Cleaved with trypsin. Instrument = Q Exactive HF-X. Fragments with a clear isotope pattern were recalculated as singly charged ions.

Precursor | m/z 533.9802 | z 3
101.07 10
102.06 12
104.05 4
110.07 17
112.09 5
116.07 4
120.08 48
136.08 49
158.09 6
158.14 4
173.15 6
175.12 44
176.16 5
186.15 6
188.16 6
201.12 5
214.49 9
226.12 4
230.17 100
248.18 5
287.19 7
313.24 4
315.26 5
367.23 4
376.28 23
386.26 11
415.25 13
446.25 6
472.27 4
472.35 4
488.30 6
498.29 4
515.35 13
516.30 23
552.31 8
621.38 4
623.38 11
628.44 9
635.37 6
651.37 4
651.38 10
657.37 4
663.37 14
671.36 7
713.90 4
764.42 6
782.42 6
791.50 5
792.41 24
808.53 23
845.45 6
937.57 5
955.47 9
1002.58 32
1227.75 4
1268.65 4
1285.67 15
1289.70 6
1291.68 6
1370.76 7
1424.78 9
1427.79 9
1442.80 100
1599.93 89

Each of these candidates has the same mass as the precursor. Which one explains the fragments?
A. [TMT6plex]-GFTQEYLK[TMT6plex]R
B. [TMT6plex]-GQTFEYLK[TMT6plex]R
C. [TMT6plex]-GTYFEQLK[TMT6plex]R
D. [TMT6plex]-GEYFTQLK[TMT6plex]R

B, that is, [TMT6plex]-GQTFEYLK[TMT6plex]R. Matched b and y ions per candidate: 8 for A, 10 for B, 4 for C and 4 for D.

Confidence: near certain
Peak annotations: Imm-Q 101.07, Imm-E 102.06, Imm-R-NH3 112.09, Imm-F 120.08, Imm-Y 136.08, y1-NH3 158.09, y1 175.12, cleaved tag 230.17, b1 287.19, b2 415.25, a3 488.30, b3-H2O 498.29, y2-NH3 515.35, b3 516.30, y3-NH3 628.44, a4 635.37, y8^2 657.37, b4 663.37, a5 764.42, y4-NH3 791.50, b5 792.41, y4 808.53, y5 937.57, b6 955.47, prec 1599.93